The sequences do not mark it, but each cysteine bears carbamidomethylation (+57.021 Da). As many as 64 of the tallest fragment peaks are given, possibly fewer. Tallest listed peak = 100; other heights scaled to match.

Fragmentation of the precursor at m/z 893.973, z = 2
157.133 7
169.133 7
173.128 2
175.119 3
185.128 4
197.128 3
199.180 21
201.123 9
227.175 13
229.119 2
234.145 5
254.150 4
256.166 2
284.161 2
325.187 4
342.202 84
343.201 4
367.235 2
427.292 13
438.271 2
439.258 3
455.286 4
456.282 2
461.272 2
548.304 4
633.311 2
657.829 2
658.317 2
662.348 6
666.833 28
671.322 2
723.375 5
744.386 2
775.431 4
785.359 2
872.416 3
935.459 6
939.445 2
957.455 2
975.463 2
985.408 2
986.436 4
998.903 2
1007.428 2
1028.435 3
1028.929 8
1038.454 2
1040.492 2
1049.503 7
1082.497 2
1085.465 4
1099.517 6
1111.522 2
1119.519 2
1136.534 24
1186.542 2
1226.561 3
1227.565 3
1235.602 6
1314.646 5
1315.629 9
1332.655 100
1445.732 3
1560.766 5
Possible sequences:
- LIDIPVSNCLNSNISK (99%)
Mods: only the fixed ones
Molecular formula: C76H131N21O26S
Explained intensity: 81%
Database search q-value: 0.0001
Stretches of unproven order: N13-I14, S15-K16
What each peak is:
157.133 7 ?
169.133 7 PV-CO internal
173.128 2 IS-CO internal
175.119 3 ?
185.128 4 ?
197.128 3 PV internal
199.180 21 a2
201.123 9 IS internal
227.175 13 b2
229.119 2 ID internal
234.145 5 y2
254.150 4 ?
256.166 2 ?
284.161 2 PVS internal
325.187 4 ?
342.202 84 b3
343.201 4 ?
367.235 2 ?
427.292 13 a4
438.271 2 ?
439.258 3 IDIP internal
455.286 4 b4
456.282 2 ?
461.272 2 y4
548.304 4 y5
633.311 2 ?
657.829 2 y12-H2O++
658.317 2 y12-NH3++
662.348 6 y6
666.833 28 y12++
671.322 2 PVSNCL internal
723.375 5 y13++
744.386 2 ?
775.431 4 y7
785.359 2 ?
872.416 3 ?
935.459 6 y8
939.445 2 ?
957.455 2 ?
975.463 2 ?
985.408 2 ?
986.436 4 ?
998.903 2 ?
1007.428 2 ?
1028.435 3 ?
1028.929 8 ?
1038.454 2 ?
1040.492 2 ?
1049.503 7 y9
1082.497 2 ?
1085.465 4 ?
1099.517 6 ?
1111.522 2 ?
1119.519 2 y10-NH3
1136.534 24 y10
1186.542 2 ?
1226.561 3 ?
1227.565 3 ?
1235.602 6 y11
1314.646 5 y12-H2O
1315.629 9 y12-NH3
1332.655 100 y12
1445.732 3 y13
1560.766 5 y14

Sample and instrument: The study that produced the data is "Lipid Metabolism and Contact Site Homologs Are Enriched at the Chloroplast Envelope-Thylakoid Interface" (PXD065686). The sample was sourced from Lathyrus oleraceus. Sample conditions: material: chloroplast membrane fraction; extract: sucrose gradient membrane fraction, in-gel tryptic digest. Proteolytic enzyme: trypsin. Instrument for these spectra: Orbitrap Eclipse.